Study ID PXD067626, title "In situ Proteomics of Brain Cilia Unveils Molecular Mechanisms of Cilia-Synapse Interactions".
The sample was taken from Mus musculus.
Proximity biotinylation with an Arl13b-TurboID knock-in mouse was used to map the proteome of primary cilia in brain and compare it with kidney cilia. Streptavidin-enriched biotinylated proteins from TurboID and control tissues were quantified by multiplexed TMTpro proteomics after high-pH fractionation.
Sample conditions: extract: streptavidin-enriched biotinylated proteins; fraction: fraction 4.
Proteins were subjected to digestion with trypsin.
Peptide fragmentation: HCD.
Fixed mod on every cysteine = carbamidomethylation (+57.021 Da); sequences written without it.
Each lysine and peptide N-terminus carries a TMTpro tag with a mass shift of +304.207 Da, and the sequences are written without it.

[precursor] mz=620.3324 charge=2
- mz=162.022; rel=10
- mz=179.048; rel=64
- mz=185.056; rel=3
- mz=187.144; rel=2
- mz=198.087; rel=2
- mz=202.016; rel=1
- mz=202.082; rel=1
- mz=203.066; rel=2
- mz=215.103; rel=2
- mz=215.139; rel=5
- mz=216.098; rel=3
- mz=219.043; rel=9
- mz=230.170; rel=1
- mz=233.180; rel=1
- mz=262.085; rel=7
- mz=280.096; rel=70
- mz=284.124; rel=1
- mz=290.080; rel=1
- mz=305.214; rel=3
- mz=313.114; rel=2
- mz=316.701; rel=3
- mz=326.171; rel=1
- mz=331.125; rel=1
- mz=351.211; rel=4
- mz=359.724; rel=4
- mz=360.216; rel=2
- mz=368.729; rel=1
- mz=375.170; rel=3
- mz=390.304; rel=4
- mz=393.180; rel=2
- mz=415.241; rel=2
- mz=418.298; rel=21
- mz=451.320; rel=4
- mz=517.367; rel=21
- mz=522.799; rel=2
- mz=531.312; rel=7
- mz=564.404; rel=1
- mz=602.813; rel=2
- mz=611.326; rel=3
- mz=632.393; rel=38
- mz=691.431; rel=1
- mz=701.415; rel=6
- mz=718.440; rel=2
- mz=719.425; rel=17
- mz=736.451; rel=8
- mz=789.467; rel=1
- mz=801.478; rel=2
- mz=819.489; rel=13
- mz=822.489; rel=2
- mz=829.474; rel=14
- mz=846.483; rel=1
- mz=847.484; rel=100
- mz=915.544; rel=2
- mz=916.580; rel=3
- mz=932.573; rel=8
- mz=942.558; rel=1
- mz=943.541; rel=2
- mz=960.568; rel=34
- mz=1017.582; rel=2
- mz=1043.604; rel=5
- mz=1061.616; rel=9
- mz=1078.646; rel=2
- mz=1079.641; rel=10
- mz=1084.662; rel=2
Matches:
* LVDSQITC (99%)
Mods: only the fixed ones
Formula: C46[13C]7H91N11[15N]2O18S
Matched intensity: 83%
Cleavages seen: 7 of 7
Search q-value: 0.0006
From protein: FAST kinase domain-containing protein 4 (Tbrg4, Q91YM4)
Residues whose order the peaks leave open: none
Assigned peaks: y_1 179.048, y_2 280.096, y_3 393.180, b_1 418.298, b_2 517.367, b_3 632.393, b_4 719.425, b_5 847.484, b_6 960.568, b_7 1061.616, y_2-H2O 262.085, y_3-H2O 375.170, b_4-H2O 701.415, b_5-H2O 829.474, b_6-H2O 942.558, b_6-NH3 943.541, b_7-H2O 1043.604, a_1 390.304, a_4 691.431, a_5 819.489, a_6 932.573, precursor-H2O++ 611.326, int DS-H2O 185.056, int IT-CO 187.144, int SQ-H2O 198.087, int DS 203.066, int VD 215.103, int IT 215.139, int SQ 216.098, int DSQ-H2O 313.114, int DSQ 331.125, tag ion 305.214